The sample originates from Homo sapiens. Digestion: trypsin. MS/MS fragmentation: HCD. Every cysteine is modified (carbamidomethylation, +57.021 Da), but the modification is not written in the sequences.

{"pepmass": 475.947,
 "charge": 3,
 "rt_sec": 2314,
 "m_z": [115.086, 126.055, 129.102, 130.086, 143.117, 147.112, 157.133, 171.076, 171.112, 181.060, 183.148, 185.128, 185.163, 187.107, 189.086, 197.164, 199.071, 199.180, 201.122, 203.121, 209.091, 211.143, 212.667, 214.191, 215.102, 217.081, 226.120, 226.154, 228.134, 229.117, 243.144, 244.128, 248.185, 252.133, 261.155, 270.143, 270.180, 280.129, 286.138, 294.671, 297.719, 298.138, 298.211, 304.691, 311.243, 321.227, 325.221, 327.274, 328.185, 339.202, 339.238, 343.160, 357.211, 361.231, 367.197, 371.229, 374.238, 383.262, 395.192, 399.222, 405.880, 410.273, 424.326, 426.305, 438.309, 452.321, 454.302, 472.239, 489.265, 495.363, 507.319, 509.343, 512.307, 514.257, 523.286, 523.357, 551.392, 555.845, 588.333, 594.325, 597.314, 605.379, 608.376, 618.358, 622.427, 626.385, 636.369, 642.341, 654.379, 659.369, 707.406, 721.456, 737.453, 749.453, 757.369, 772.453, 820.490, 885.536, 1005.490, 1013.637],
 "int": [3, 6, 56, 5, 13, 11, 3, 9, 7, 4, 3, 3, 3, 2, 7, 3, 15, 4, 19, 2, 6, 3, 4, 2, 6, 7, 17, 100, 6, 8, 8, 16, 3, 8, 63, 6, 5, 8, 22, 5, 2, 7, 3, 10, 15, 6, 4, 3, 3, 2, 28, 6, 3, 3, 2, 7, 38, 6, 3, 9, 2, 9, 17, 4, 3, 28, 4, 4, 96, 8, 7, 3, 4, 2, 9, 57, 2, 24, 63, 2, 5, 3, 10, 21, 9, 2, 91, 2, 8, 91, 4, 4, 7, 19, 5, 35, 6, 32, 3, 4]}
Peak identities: [(147.11, "y1"), (261.16, "y2"), (374.24, "y3"), (489.27, "y4"), (588.33, "y5"), (294.67, "y5 2+"), (659.37, "y6"), (772.45, "y7"), (885.54, "y8"), (129.10, "y1-H2O"), (130.09, "y1-NH3"), (243.14, "y2-H2O"), (244.13, "y2-NH3"), (357.21, "y3-NH3"), (472.24, "y4-NH3"), (642.34, "y6-NH3"), (143.12, "internal AV-CO"), (157.13, "internal IA-CO"), (171.11, "internal AV"), (185.13, "internal IA"), (187.11, "internal VD-CO"), (201.12, "internal DI-CO"), (215.10, "internal VD"), (228.13, "internal IN"), (229.12, "internal DI"), (286.14, "internal AVD"), (298.21, "internal IIA"), (328.19, "internal VDI"), (343.16, "internal DIN"), (399.22, "internal IAVD")]
Sequences that fit:
1) [+43.0058]-AAGAARIIAVDINK (0.90)
Elemental formula: C61H108N20O19; Monoisotopic mass: 1424.8100 Da; Share of listed intensity explained: 47%; Bond coverage: 8 of 13; Observed mass: 1424.819 Da; Order not fixed by the main ion series: A1-R6